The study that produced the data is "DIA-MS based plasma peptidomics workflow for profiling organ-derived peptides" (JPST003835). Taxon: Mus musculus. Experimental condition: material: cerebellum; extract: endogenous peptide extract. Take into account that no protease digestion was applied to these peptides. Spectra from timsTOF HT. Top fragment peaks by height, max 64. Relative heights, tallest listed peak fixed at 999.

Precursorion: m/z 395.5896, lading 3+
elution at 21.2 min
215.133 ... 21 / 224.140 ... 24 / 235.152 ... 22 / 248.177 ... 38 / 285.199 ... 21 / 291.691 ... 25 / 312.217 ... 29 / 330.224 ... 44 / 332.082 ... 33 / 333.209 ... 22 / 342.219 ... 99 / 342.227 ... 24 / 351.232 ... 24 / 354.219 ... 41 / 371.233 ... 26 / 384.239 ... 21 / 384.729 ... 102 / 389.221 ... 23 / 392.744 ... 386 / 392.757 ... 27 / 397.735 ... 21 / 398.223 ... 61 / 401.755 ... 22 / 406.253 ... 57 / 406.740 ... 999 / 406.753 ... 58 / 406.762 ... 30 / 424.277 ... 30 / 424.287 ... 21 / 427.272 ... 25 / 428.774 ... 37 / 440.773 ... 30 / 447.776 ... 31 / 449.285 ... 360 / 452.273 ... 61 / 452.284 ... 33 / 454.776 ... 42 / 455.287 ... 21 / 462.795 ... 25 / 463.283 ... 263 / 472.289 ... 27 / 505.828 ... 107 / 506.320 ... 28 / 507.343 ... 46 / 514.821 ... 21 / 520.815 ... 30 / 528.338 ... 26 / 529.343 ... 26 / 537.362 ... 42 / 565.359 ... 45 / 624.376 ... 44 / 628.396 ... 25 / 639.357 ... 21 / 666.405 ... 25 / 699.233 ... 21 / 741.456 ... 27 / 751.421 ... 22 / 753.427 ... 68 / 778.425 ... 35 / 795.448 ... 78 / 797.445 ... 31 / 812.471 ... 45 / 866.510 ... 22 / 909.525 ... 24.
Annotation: [(235.152, "b4++"), (285.199, "a3"), (291.691, "b5++"), (333.209, "b6-H2O++"), (342.219, "b6++"), (397.735, "b7-H2O++"), (398.223, "b7-NH3++"), (406.740, "b7++"), (452.273, "b4-NH3"), (454.776, "b8-NH3++"), (463.283, "b8++"), (505.828, "y9-H2O++"), (506.320, "y9-NH3++"), (514.821, "y9++"), (565.359, "b5-NH3"), (666.405, "b6-NH3"), (795.448, "b7-NH3"), (812.471, "b7")]
Possible identities:
#1 RGVRLTELLK (99%)
Modifications: none
Theoretical neutral mass: 1183.7401 Da
Precursor error: +5.8 ppm
From protein: ATP synthase F(1) complex subunit alpha, mitochondrial (Atp5f1a, Q03265)
Position in protein: 463-472
Neutral mass: 1183.747 Da